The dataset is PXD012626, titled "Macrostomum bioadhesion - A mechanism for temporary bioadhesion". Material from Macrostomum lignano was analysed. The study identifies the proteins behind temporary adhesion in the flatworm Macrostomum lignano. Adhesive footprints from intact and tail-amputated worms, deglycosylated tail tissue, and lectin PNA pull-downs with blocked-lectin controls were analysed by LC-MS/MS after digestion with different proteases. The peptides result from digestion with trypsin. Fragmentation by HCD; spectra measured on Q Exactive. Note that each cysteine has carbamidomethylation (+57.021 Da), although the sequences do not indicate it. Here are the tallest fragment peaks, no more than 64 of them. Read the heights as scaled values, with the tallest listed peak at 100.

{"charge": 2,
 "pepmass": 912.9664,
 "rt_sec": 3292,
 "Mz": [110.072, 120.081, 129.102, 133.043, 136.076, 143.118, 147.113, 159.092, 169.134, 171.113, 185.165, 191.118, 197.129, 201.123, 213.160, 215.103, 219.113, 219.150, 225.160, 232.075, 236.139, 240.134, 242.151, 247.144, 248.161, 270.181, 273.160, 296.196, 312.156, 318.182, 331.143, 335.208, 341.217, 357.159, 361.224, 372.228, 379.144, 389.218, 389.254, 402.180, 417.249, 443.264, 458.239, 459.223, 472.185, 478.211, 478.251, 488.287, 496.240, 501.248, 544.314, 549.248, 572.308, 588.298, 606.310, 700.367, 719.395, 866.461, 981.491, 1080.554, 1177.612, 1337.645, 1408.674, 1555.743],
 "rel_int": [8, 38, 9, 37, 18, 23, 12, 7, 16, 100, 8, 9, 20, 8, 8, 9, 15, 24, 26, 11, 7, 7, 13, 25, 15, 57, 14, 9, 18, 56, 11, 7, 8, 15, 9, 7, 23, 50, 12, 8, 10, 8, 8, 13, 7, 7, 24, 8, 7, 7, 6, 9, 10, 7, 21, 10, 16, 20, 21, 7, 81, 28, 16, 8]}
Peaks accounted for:
- y1 +K, 147.11
- y2 +T, 248.16
- y4 +TE, 478.25
- y5 +Q, 606.31
- y6 +L, 719.40
- y7 +F, 866.46
- y8 +D, 981.49
- y9 +V, 1080.55
- y10 +P, 1177.61
- y11 +C, 1337.65
- y12 +A, 1408.67
- y13 +F, 1555.74
- b2 +VA, 171.11
- b3 +V, 270.18
- b4 +F, 417.25
- b5 +A, 488.29
- y1-H2O, 129.10
- y5-H2O, 588.30
- a2, 143.12
- a4, 389.25
- int(PV-CO), 169.13
- int(FA-CO), 191.12
- int(PV), 197.13
- int(VD), 215.10
- int(FA), 219.11
- int(VF-CO), 219.15
- int(AC), 232.08
- int(LQ), 242.15
- int(VF), 247.14
- int(PVD), 312.16
- int(AVF), 318.18
- int(CPV), 357.16
- int(FAC), 379.14
- int(FLQ), 389.22
- int(PVDF), 459.22
- int(CPVD), 472.19
- int(VFAC), 478.21
- int(PVDFL), 572.31
- int(PVDFLQ), 700.37
- imm. F, 120.08
- imm. C(cam), 133.04
Assignment: VAVFACPVDFLQTETK (confidence 99%)
Mods: only the fixed ones
Molecular formula: C83H129N19O25S
Monoisotopic mass: 1823.9128 Da
Precursor mass error: +3.0 ppm
Matched intensity: 81%
Bond coverage: 13 of 15
Residues whose order the peaks leave open: V1-A2, T13-E14